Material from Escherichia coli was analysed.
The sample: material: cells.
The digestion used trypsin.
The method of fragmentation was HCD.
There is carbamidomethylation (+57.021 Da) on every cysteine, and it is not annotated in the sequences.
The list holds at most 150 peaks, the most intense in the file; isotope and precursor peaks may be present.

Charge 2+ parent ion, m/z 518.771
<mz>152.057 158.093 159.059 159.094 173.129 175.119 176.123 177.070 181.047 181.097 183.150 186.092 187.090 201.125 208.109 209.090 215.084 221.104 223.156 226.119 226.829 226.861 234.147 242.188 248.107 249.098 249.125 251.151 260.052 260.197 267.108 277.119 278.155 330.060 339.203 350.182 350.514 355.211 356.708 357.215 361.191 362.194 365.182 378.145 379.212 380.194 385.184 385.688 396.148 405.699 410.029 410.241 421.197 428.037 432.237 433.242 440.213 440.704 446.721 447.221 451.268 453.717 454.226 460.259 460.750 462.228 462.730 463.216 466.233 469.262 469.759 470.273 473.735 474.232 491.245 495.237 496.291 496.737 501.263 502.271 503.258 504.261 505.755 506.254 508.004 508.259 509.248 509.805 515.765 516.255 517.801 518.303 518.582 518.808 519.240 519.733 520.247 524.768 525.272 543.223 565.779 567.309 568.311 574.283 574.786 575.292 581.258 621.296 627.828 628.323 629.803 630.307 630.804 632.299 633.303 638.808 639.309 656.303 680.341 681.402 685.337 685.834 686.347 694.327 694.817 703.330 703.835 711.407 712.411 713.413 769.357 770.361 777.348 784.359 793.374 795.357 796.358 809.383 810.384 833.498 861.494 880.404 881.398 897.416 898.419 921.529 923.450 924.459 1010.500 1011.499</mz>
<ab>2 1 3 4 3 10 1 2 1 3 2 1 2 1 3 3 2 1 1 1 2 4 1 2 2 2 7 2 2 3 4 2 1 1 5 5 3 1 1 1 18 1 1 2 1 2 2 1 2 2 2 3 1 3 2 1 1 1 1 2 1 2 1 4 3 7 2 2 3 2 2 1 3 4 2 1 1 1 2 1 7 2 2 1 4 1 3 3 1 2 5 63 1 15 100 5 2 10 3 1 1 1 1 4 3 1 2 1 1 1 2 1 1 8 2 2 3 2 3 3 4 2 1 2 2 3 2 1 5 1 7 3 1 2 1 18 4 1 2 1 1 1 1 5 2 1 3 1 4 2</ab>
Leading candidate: LKDVDTSMK
Conf.: high
Other contenders: -
Elemental formula: C43H77N11O16S
Calculated monoisotopic mass: 1035.5270 Da
Share of listed intensity explained: 11%
Bonds covered: 7 of 8
Stretches of unproven order: M8-K9
Fragment matches:
y7 795.357
y8^2 462.228
b3-H2O 339.203
y7 13C 796.358
y4 466.233
y6 680.341
y8 923.450
y8^2 13C 462.730
b2 242.188
y5 581.258
b7^2 380.194
y8-NH3^2 453.717
y2 278.155
y7-H2O 777.348
b3 357.215
y3 365.182
y8 13C 924.459